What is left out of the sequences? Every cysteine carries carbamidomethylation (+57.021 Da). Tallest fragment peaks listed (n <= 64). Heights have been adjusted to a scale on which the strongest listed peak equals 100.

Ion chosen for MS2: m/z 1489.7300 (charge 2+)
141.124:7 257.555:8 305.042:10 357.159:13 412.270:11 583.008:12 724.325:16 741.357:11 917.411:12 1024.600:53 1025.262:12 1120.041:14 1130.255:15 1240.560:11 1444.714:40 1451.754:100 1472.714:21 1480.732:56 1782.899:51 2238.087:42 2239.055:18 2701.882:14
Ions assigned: {"357.159": "int(QPM)", "412.270": "y3", "724.325": "b7-NH3", "741.357": "b7", "1024.600": "y9", "1480.732": "prec-H2O++", "1782.899": "y16"}
Best candidate: EAALNNQPMQVMAEPSNEPSPALFHKK 60%

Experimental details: Biological source: Homo sapiens. The protease here was trypsin. Precursor fragmentation: HCD.